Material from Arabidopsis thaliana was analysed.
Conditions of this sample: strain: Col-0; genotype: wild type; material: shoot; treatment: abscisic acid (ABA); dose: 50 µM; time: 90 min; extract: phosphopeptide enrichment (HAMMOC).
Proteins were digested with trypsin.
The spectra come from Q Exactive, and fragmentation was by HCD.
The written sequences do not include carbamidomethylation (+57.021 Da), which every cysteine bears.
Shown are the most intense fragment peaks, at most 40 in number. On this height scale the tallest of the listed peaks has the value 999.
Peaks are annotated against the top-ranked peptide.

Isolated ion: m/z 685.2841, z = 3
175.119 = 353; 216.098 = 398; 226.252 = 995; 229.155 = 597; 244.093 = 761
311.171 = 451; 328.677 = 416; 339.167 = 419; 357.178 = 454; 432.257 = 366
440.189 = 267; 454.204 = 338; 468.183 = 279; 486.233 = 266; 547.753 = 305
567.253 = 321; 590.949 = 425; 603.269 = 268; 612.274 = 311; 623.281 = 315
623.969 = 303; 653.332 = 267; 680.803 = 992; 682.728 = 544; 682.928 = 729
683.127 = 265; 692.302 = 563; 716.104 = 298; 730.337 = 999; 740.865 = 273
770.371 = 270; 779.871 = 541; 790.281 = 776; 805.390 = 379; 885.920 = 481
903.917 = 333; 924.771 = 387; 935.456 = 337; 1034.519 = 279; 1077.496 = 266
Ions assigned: 175.119: y1 +R, 623.281: y5, 790.281: y6 +S(ph), 244.093: b2 +EN, 357.178: b3 +I, 692.302: y6-98, 805.390: y7-98, 1077.496: y10-98, 339.167: b3-18, 486.233: b4-18, 216.098: a2
Proposed peptide: ENIFCSQASNLS(ph)TEM(ox)AR
Reliability: fairly high, 85%
Elemental formula: C79H129N24O34PS2; Theoretical neutral mass: 2052.8282 Da; Mass error: +1.1 ppm; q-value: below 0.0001; Measured neutral mass: 2052.830 Da; Stretches of unproven order: E1-N2, F4-L11, T13-A16